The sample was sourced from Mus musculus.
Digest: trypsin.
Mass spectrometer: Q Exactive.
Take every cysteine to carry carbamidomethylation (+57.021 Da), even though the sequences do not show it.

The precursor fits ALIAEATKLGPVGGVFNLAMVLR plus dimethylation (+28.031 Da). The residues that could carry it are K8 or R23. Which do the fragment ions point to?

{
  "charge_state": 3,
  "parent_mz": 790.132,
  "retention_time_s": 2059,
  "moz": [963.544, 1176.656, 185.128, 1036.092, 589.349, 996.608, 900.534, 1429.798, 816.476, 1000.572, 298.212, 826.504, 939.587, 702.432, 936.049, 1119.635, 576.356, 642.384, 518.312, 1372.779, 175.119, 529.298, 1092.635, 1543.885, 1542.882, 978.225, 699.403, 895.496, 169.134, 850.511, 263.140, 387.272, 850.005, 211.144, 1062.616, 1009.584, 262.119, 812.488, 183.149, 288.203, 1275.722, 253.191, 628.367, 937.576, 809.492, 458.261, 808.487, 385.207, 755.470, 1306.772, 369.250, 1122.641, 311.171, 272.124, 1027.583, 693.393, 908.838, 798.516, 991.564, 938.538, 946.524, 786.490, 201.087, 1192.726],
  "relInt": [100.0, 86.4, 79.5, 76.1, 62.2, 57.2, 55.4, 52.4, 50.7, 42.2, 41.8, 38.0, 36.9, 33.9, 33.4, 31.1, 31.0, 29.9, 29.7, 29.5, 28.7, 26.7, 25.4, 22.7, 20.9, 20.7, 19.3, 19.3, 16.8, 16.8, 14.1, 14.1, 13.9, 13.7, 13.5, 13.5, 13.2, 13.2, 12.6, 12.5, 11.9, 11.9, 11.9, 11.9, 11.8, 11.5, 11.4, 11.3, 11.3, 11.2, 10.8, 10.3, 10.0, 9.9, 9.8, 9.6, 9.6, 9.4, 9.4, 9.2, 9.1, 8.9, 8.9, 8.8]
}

Take y5 at 589.349, y8 at 963.544 and y11 at 1176.656: this evidence fits K8 and not R23. Site = K8; peptide = ALIAEATK[Dimethyl]LGPVGGVFNLAMVLR.

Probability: 90%
Fragment assignments: y1 175.119, b2 185.128, internal-AE 201.087, internal-FN 262.119, internal-AEA 272.124, y2 288.203, b3 298.212, internal-GPVG 311.171, b4 369.250, internal-IAEA 385.207, y3 387.272, internal-EATK[Dimethyl] 458.261, y4 518.312, y5 589.349, y6 702.432, b8-H2O 808.487, b8-H2O isotope 809.492, y7 816.476, b8 826.504, y16(2+) 850.005, y16(2+) isotope 850.511, y17(2+) 900.534, y18(2+) 936.049, b9 939.587, y8-NH3 946.524, y8 963.544, b20(2+) 991.564, b10 996.608, y19(2+) 1000.572, y20-NH3(2+) 1027.583, y20(2+) 1036.092, y9 1062.616, y21(2+) 1092.635, y10 1119.635, y11 1176.656, b12 1192.726, y12 1275.722, b14 1306.772, y13 1372.779, y14 1429.798, y15 1542.882, y15 isotope 1543.885